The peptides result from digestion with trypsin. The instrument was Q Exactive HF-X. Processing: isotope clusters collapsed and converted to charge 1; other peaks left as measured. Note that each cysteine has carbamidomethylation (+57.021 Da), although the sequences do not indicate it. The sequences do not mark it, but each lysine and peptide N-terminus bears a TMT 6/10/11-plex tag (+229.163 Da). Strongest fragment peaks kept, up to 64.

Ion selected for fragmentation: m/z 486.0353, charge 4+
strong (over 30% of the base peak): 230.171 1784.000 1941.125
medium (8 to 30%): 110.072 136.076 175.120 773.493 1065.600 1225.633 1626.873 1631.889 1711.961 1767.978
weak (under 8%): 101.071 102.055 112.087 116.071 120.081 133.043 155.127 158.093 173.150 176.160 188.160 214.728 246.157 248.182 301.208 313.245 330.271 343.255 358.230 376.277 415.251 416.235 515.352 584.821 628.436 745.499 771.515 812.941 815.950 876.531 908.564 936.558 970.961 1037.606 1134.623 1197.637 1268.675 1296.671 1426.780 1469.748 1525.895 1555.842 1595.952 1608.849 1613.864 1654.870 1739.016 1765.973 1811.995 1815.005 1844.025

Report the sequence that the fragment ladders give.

Precursor (4+) at m/z 486.0353: neutral mass 1940.112 Da.

Starting from water plus a proton (19.018), the y series reads from the C-terminus:
y1 175.120: +156.102 = R
y ion 876.531: +701.411 = a gap (residues unknown)
y ion 1525.895: +649.364 = a gap (residues unknown)
Subtracting the last y ion from MH+: 415.22 = possibly W, or A + D, or E + G, after taking off the terminal +229.16 (order not shown)

The b ladder begins at 1.007 (a proton) and is read from the N-terminus:
b ion 416.235: +415.228 = possibly W, or A + D, or E + G, after taking off the terminal +229.16 (order not shown)
b ion 773.493: +357.258 = K(+229.16)
b ion 936.558: +163.065 = Y
b ion 1065.600: +129.042 = E
b ion 1225.633: +160.033 = C(+57.02)
b ion 1296.671: +71.038 = A
Between the last b ion and the whole peptide (MH+ - H2O): 626.44 = a gap (residues unknown)

Between the cleavages of b 1296.671 and y 175.120, by the precursor mass: 470.34 = possibly K(+229.16) + L/I (order not shown)

From these steps alone: [gap 415.228]KYECA[gap 470.34]R.

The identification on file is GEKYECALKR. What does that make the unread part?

The gap of 415.228 is (tmt)-GE, calculated 415.227.
The gap of 470.34 is LK(tmt), calculated 470.342.
Peptide mass: 1940.112 Da (calculated).

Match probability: 99%
Labelled peaks: 102.055: immonium E; 112.087: immonium R-NH3; 133.043: immonium C(cam); 136.076: immonium Y; 158.093: y1-NH3; 175.120: y1; 230.171: intact tag; 416.235: b2; 515.352: y2-NH3; 584.821: y7 2+; 628.436: y3-NH3; 745.499: a3; 773.493: b3; 876.531: y5; 908.564: a4; 936.558: b4; 1037.606: a5; 1065.600: b5; 1197.637: a6; 1225.633: b6; 1268.675: a7; 1296.671: b7; 1525.895: y8; 1941.125: prec